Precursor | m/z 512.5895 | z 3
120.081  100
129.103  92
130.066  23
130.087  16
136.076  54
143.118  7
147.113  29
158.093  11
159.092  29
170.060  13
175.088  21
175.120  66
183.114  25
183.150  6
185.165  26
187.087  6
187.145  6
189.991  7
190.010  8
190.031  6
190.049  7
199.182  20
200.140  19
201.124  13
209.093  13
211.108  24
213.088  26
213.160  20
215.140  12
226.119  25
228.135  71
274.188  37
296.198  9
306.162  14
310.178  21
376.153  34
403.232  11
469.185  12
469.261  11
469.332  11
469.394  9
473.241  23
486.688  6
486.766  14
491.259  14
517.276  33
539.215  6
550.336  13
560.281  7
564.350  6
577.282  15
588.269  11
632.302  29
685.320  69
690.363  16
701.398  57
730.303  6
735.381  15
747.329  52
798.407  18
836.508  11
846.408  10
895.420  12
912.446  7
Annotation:
immonium F 120.081
y1-17 158.093
immonium W 159.092
y1 175.120
y2 274.188
a2 306.162
y3 403.232
y4 517.276
b4 577.282
y5 632.302
b5 690.363
y6-17 730.303
y6 747.329
Rank 1: FWKDIVDDNEVR, very strong, 99%
Formula: C69H102N18O22
Calculated mass: 1534.7416 Da
Precursor mass error: +3.3 ppm
Share of listed intensity explained: 29%
Precursor neutral mass: 1534.747 Da
Order taken from the database: F1-D4

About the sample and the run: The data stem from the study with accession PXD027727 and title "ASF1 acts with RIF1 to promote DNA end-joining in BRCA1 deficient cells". Origin (species): Homo sapiens. The sample: strain: HEK293T; material: cells; genotype: SFB tag knock-in at endogenous RIF1 N-terminus; treatment: bait: SFB-RIF1; extract: chromatin fraction, tandem affinity purification. Enzyme: trypsin. Fragment spectra were generated by HCD and measured on Q Exactive HF.